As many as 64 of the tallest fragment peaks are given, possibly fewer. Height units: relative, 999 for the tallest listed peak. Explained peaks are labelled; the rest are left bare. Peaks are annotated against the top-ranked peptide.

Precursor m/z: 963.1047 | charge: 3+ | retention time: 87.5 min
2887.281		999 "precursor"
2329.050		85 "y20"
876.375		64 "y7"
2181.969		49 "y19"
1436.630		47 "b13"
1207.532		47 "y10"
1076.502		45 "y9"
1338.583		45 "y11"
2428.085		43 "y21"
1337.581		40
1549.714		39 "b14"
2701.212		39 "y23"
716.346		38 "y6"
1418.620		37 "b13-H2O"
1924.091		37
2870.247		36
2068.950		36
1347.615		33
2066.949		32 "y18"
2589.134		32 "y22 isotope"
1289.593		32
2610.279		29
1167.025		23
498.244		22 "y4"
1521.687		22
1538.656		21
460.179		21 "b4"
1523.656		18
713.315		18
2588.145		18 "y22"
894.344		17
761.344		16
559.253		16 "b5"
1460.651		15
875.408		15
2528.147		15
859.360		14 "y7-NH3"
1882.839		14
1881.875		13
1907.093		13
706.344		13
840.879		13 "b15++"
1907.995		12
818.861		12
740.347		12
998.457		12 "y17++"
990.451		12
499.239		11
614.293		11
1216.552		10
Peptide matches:
1. ADLC(cam)VFDADKETAIMMSLC(cam)AFHADR, probability 99%
Modifications: carbamidomethylation on C4 and carbamidomethylation on C19
Chemical formula: C122H191N33O40S4
Monoisotopic mass: 2886.2809 Da
Share of listed intensity explained: 76%
Residues the ladder does not order: A1-D2, D9-A13, S17-L18, A20-F21, H22-R25

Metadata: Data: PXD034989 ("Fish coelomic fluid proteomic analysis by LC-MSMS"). Digestion was done with trypsin. Note that the instrument was timsTOF Pro.